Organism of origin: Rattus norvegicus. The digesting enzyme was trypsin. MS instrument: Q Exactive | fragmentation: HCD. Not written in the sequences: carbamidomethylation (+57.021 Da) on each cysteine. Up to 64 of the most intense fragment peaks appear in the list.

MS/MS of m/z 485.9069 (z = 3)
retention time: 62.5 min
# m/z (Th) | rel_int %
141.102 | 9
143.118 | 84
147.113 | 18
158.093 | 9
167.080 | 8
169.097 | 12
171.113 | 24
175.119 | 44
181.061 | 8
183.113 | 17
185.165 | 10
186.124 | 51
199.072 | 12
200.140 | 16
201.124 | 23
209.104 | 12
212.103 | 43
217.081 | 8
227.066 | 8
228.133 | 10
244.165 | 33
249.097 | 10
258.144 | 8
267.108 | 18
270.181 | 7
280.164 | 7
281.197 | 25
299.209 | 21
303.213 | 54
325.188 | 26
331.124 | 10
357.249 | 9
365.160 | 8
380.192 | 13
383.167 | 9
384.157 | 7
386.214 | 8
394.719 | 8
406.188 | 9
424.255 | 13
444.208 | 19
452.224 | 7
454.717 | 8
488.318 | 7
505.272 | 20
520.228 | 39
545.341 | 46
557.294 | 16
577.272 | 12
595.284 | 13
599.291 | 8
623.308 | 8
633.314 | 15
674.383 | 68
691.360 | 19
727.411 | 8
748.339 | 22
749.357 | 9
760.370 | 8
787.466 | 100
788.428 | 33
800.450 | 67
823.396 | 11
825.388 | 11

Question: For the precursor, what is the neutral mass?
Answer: That works out to 1454.699 Da: (m/z − 1.00728) × 3.

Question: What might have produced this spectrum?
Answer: EHLQSLDINCAR 0.99

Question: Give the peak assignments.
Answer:
  175.119 y1+
  406.188 y3+
  520.228 y4+
  633.314 y5+
  748.339 y6+
  267.108 b2+
  380.192 b3+
  595.284 b5+
  823.396 b7+
  158.093 y1-NH3+
  249.097 b2-H2O+
  577.272 b5-H2O+

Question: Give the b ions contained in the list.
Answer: b2, b3, b5 and b7.

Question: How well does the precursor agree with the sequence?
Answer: A theoretical m/z of 485.9051 puts the error at +3.6 ppm.

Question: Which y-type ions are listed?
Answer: y1, y3, y4, y5 and y6.